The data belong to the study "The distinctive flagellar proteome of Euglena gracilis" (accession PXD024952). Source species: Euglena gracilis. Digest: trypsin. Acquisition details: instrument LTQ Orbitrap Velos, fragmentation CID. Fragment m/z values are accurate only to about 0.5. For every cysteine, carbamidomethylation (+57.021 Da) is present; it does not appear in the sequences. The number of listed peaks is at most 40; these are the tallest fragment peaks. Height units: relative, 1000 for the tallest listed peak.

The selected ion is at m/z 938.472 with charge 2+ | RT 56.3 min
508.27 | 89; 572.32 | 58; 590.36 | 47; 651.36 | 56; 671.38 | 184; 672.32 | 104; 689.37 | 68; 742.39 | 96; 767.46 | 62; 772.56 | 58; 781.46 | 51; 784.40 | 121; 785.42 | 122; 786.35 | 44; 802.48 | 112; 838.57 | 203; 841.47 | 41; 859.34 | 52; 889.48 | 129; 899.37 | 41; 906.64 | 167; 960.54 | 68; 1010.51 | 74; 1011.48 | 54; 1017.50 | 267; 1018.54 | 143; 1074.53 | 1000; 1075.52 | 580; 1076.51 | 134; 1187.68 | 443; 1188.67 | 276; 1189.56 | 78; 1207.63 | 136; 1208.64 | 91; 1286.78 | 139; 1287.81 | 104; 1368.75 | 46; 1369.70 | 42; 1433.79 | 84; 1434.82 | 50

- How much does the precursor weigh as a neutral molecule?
  Using (m/z − 1.00728) × 2, the mass is 1874.929 Da.

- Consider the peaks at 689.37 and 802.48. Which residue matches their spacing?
  The spacing of 113.11 matches leucine or isoleucine (L/I), whose residue mass is 113.08.

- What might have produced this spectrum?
  TVNQM(ox)VIGGAM(ox)AYTFLK [99%]

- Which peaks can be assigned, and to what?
  508.27 y4, 742.39 y6, 889.48 y7, 960.54 y8, 1017.50 y9, 1074.53 y10, 1187.68 y11, 1286.78 y12, 1433.79 y13, 781.46 y14^2, 838.57 y15^2, 590.36 b5, 689.37 b6, 802.48 b7, 859.34 b8, 1368.75 b13, 772.56 y14-H2O^2, 572.32 b5-H2O, 784.40 b7-H2O, 785.42 b7-NH3, 841.47 b8-H2O, 899.37 b9-NH3, 671.38 y5 or b6-H2O, 786.35 b7-NH3 M+1, 1018.54 y9 M+1, 1075.52 y10 M+1, 1188.67 y11 M+1, 1287.81 y12 M+1, 1369.70 b13 M+1, 1434.82 y13 M+1

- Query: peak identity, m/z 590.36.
  Ion b5 is the peak at m/z 590.36: the first 5 residues (TVNQM), charge 1+.

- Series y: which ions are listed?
  y4, y6, y7, y8, y9, y10, y11, y12, y13, y14 and y15.

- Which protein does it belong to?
  Phosphoglycerate kinase (PGKS, Q66PT2), residues 221 to 237.